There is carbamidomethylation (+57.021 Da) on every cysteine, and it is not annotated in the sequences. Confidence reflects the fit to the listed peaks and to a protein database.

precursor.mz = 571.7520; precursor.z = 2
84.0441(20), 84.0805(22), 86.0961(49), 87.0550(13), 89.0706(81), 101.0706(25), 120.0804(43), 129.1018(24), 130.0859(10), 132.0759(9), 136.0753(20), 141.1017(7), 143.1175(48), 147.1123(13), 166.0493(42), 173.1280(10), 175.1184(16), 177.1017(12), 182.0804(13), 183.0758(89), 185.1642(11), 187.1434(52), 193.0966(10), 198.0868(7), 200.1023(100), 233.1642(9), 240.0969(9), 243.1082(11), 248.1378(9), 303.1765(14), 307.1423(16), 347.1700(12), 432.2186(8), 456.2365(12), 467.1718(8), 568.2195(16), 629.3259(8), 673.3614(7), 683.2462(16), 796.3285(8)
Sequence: AQFLDTCCK
Confidence: very strong, 99%
Theoretical neutral mass: 1141.4896 Da
Precursor error: -0.1 ppm
Intensity explained: 52%
Bonds covered: 7 of 8
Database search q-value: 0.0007
Cleavage: one end was not made by the enzyme
Order taken from the database: A1-Q2
Labelled peaks: imm(Q-17) = 84.0441, imm(K-17) = 84.0805, imm(L/I) = 86.0961, imm(Q) = 101.0706, imm(F) = 120.0804, y1-18 = 129.1018, y1-17 = 130.0859, y1 = 147.1123, b2-17 = 183.0758, b2 = 200.1023, y2 = 307.1423, b3 = 347.1700, y3 = 467.1718, y4 = 568.2195, y5 = 683.2462, y6 = 796.3285

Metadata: Runs compare knockout and wild-type samples across two acquisition batches. The later batch pairs liver and lung samples from individual knockout and wild-type animals; the earlier batch splits samples into H and L groups. Proteolysis: trypsin. Acquired with HCD fragmentation.